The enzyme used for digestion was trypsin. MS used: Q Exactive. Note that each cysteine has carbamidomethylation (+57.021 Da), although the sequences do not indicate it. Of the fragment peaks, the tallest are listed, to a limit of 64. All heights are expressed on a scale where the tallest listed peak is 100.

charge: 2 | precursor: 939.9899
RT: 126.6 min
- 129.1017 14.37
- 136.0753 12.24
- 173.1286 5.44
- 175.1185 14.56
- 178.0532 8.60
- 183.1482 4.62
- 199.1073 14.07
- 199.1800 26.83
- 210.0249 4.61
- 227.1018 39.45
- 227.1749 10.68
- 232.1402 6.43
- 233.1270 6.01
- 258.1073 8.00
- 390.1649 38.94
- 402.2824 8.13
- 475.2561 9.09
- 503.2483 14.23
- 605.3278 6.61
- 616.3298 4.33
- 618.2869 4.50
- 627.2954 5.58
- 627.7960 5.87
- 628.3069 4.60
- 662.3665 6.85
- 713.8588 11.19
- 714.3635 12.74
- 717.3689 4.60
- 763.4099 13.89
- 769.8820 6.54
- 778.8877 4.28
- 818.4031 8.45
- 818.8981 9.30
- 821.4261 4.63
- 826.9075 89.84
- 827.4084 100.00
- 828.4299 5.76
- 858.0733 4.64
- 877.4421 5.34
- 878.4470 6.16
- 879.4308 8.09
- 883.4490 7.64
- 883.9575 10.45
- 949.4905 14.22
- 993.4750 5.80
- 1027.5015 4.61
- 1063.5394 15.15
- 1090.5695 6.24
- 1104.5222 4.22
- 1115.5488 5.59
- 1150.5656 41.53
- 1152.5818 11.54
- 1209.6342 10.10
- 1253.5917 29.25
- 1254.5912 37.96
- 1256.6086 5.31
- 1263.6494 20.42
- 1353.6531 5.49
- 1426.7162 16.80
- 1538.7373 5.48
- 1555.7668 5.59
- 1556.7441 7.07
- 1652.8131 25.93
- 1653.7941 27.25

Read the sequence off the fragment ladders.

Precursor: m/z 939.9899; charge: 2+; neutral mass: 1877.965 Da.

y series | from C-terminus | start H2O + H+ (19.018):
y1 175.1185: +156.1007 = R
y3 402.2824: +227.1639 = a gap that may be K + V (this step gives no order)
y5 662.3665: +260.0841 = a gap that may be E + M (this step gives no order)
y6 763.4099: +101.0434 = T
y7 949.4905: +186.0806 = W
y8 1063.5394: +114.0489 = N
y9 1150.5656: +87.0262 = S
y10 1263.6494: +113.0838 = L/I
y11 1426.7162: +163.0668 = Y
y12 1555.7668: +129.0506 = E
y13 1652.8131: +97.0463 = P
From the end of the y ladder to the whole peptide (MH+): 226.16 = perhaps L/I + L/I

Reading the b ions from the N-terminus, with a proton (1.007) as the start:
b2 227.1749: +226.1676 = perhaps L/I + L/I
b 616.3298: +389.1549 = a gap, not read here

The steps fix [gap 226.1676]PEYLSNWT[gap 260.0841][gap 227.1639]R, where a mass stands for residues that they leave open. Each L may be isoleucine.

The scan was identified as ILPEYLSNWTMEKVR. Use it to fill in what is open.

226.1676: IL, 226.168 by calculation
260.0841: ME, 260.083 by calculation
227.1639: KV, 227.163 by calculation
Whole peptide: calculated 1877.971 Da, measured 1877.965.

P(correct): 99%
Marked peaks: imm(Y) 136.0753; y1 175.1185; int(PE-CO) 199.1073; a2 199.1800; int(PE) 227.1018; b2 227.1749; int(PEY) 390.1649; y3 402.2824; int(LPEY) 503.2483; b5 616.3298; y5 662.3665; y11^2+ 713.8588; y11^2+ iso1 714.3635; y6 763.4099; y13-NH3^2+ 818.4031; y13-NH3^2+ iso1 818.8981; y13^2+ 826.9075; y13^2+ iso1 827.4084; y14^2+ 883.4490; y14^2+ iso1 883.9575; y7 949.4905; y8 1063.5394; y9 1150.5656; y10 1263.6494; y11 1426.7162; y12-NH3 1538.7373; y12 1555.7668; y13 1652.8131